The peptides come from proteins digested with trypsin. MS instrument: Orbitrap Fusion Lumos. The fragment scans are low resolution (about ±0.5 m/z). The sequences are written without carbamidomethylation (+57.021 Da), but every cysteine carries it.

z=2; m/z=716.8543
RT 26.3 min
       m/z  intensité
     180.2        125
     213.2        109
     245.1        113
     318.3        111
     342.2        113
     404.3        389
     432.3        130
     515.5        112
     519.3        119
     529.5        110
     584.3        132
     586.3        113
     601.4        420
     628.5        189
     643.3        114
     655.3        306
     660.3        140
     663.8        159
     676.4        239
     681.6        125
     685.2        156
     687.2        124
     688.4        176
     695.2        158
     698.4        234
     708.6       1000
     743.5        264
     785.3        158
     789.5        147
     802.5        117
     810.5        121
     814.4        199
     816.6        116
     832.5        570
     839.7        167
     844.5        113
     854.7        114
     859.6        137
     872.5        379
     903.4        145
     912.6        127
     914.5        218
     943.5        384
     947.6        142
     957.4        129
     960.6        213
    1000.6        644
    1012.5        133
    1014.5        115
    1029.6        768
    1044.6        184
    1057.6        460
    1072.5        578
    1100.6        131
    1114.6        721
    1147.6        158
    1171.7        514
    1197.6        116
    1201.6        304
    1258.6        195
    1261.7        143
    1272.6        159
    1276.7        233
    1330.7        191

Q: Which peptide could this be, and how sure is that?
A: REVTDAIEDAASR
Conf.: 0.99

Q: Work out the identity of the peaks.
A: 404.3 [y4] | 519.3 [y5 +D] | 832.5 [y8 +AIE] | 947.6 [y9 +D] | 1147.6 [y11 +VT] | 1276.7 [y12 +E] | 601.4 [b5] | 785.3 [b7 +AI] | 914.5 [b8 +E] | 1029.6 [b9 +D] | 1100.6 [b10 +A] | 1171.7 [b11 +A] | 586.3 [b11^2+] | 1258.6 [b12 +S] | 584.3 [b5-17] | 655.3 [b6-17] | 1012.5 [b9-17]